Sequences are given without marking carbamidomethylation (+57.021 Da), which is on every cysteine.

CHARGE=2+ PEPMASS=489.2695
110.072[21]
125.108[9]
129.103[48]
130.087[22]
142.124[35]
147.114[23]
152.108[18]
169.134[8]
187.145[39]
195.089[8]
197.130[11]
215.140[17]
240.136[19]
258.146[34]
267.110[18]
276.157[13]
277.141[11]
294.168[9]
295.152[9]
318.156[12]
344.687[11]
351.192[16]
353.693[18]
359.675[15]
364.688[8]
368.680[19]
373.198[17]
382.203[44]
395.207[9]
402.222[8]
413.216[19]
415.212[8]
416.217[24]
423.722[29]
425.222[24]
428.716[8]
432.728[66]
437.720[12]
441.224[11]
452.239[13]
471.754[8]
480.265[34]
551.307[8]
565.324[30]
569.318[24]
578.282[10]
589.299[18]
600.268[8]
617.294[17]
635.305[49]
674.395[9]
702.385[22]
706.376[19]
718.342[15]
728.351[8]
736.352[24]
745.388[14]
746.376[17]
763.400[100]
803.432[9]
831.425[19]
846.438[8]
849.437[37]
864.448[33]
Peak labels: 110.072 -> immonium H; 129.103 -> y1-H2O; 130.087 -> y1-NH3; 147.114 -> y1; 187.145 -> a2; 195.089 -> internal GH; 197.130 -> b2-H2O; 215.140 -> b2; 258.146 -> y2-H2O; 267.110 -> internal HE; 276.157 -> y2; 294.168 -> internal HR; 344.687 -> y5-H2O++; 351.192 -> internal GHR; 353.693 -> y5++; 373.198 -> y6-H2O++; 382.203 -> y6++; 395.207 -> y3-H2O; 413.216 -> y3; 416.217 -> b7++; 423.722 -> y7-H2O++; 432.728 -> y7++; 452.239 -> internal TGHR; 480.265 -> parent-H2O++; 551.307 -> y4-H2O; 565.324 -> b5; 569.318 -> y4; 702.385 -> b6; 706.376 -> y5; 745.388 -> y6-H2O; 746.376 -> y6-NH3; 763.400 -> y6; 803.432 -> a7; 831.425 -> b7; 846.438 -> y7-H2O; 864.448 -> y7
Potential peptides:
  LTGHRHEK [99%]
Calculated mass: 976.5203 Da

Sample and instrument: Sample: Homo sapiens. The method of fragmentation was HCD.